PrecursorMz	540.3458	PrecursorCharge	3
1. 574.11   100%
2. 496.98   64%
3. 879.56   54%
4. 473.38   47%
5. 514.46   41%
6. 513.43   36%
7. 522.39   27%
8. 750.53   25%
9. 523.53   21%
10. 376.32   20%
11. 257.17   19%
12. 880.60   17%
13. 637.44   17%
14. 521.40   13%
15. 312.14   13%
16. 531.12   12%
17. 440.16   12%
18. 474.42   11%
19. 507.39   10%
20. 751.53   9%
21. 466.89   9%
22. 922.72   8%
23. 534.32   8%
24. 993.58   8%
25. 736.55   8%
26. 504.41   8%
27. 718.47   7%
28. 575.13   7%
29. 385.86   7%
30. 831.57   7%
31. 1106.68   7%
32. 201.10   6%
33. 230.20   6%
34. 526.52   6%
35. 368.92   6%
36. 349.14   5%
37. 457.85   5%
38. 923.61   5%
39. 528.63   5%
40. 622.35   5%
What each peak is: y1 376.32; y2 473.38; b4 718.47; b5 831.57; b6^2 466.89; b8^2 574.11; b9^2 622.35; y5-H2O^2 385.86; b2-H2O 440.16; b6-H2O^2 457.85; b7-H2O^2 514.46; y2 iso1 474.42
Peptide: [+229.1629]-DIFLITLTPK[+229.1629] (prob. 99%)
Molecular formula: C72[13C]8H133N13[15N]2O19 | Calculated monoisotopic mass: 1618.0111 Da | Precursor mass error: +2.7 ppm | Intensity explained: 39% | Bond coverage: 5 of 9 | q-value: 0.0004 | Protein match: Multisubunit sodium/proton antiporter, MrpE subunit (Synpcc7942_1472, Q31N67) | Position in protein: 97-106 | Protein's organism: Synechococcus elongatus | Observed mass: 1618.016 Da | Order not shown by the fragments: D1-L4, L7-T8

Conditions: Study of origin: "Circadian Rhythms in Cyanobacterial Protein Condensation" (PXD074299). The analysed material came from Synechococcus elongatus PCC 7942 = FACHB-805. Digestion protease: trypsin. For these measurements the instrument was Orbitrap Fusion Lumos and fragmentation was done by CID. Fragment tolerance: 0.5 m/z.